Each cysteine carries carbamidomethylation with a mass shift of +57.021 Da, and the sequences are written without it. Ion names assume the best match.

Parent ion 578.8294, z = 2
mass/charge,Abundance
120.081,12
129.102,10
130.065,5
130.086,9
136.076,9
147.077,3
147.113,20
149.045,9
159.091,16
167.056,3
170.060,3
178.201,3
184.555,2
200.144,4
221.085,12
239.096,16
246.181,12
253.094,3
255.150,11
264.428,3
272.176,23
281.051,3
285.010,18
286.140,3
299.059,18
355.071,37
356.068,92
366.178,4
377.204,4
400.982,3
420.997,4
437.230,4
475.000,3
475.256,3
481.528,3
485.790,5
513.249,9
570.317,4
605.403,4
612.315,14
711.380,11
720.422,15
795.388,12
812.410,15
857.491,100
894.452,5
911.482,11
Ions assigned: y1 = 147.11, y2 = 246.18, y5 = 605.40, y7 = 857.49, y8++ = 485.79, b3 = 437.23, b6 = 812.41, b7 = 911.48, y1-H2O = 129.10, y1-NH3 = 130.09, a2 = 272.18, prec-NH3++ = 570.32, internal HD = 253.09, internal LHD = 366.18, internal DLFV = 475.26, internal HDLF = 513.25, imm. F = 120.08, imm. W = 159.09
Best match: WLHDLFVVK (prob. 99%)
Modifications: none
Bond coverage: 7 of 8
Source protein: 1-acyl-sn-glycerol-3-phosphate acyltransferase gamma-like (LOC113502539, A0A7E5WGW5)
Precursor neutral mass: 1155.644 Da
Order not fixed by the main ion series: L5-F6

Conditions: Organisms in this study: Spodoptera frugiperda and Trichoplusia ni. The sample: strain: High Five; material: cells; extract: tryptic peptides, high pH reversed-phase prefractionated; method: MaxQuant Andromeda peak list, HCD FTMS. The peptides result from digestion with trypsin. Fragment peaks have been charge-reduced to 1+ wherever their charge could be determined.